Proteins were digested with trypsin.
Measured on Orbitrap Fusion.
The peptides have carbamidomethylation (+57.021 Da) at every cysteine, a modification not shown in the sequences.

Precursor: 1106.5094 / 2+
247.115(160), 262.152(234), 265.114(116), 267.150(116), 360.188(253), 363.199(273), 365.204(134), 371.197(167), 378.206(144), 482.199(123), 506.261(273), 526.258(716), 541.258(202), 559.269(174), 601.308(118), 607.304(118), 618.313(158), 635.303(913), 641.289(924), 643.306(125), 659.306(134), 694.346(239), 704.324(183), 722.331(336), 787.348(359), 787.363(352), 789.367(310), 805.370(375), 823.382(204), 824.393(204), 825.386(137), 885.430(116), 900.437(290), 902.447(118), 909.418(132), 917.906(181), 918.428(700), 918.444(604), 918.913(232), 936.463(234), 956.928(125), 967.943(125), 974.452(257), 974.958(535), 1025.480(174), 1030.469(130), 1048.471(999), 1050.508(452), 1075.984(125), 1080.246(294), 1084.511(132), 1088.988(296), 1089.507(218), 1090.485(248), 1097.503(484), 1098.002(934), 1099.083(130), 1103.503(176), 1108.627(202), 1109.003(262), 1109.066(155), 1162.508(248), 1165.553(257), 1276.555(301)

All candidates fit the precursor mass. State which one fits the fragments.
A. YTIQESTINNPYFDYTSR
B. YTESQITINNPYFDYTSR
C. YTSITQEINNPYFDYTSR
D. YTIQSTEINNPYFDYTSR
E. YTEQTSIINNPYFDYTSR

Pick A, YTIQESTINNPYFDYTSR. Matched b and y ions by option: 18 for A, 13 for B, 13 for C, 16 for D and 12 for E.

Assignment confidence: 0.99
Marked peaks: 262.152 y2, 265.114 b2, 360.188 b3-18, 363.199 y3, 378.206 b3, 506.261 b4, 526.258 y4, 607.304 a5, 635.303 b5, 641.289 y5, 704.324 b6-18, 722.331 b6, 789.367 y13^2+, 805.370 b7-18, 823.382 b7, 909.418 y15-17^2+, 917.906 y15^2+, 918.444 b8-18, 936.463 b8, 974.452 y16^2+, 974.958 y16^2+ isotope, 1030.469 y8-18, 1048.471 y8, 1050.508 b9, 1097.503 prec-18^2+, 1098.002 prec-17^2+, 1162.508 y9, 1276.555 y10